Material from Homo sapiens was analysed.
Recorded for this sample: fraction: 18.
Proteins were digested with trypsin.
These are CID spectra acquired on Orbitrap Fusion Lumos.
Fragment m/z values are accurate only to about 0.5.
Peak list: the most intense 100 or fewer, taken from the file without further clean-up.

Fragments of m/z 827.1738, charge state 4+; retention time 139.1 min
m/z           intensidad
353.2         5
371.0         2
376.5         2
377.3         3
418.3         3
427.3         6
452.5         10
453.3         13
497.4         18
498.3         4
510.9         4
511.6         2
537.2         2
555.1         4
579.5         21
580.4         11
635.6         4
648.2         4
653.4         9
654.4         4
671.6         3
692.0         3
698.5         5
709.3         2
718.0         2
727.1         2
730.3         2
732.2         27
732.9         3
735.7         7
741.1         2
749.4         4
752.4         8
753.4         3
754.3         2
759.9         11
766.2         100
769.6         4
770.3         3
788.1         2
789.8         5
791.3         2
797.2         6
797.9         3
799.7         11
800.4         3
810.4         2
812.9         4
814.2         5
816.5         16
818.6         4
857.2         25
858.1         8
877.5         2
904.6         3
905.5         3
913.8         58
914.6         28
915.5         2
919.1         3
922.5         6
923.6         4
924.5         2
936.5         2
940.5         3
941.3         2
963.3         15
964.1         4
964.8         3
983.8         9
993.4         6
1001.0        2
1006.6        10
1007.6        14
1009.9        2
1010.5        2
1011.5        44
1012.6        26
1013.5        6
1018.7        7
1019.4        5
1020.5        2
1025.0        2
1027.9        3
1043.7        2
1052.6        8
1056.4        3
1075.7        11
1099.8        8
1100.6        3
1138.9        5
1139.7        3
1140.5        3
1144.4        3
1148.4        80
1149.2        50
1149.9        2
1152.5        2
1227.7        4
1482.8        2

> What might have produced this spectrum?
1. (+229.16)-EFFVTSAPWSVIDQQAIHPELNGATYR - confident

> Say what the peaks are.
579.5 is y10²⁺, 653.4 is b3, 654.4 is b3 isotope, 752.4 is b4, 753.4 is b4 isotope, 759.9 is y20-H2O³⁺, 766.2 is y20³⁺, 799.7 is y14²⁺, 857.2 is y15²⁺, 913.8 is y16²⁺, 922.5 is b6-H2O, 940.5 is b6, 963.3 is y17²⁺, 1006.6 is y18²⁺, 1011.5 is b7, 1012.6 is b7 isotope, 1099.8 is y19²⁺, 1148.4 is y20²⁺

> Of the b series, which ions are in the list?
b3, b4, b6 and b7.

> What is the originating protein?
C-terminal-binding protein 2 (CTBP2, P56545), residues 360 to 386.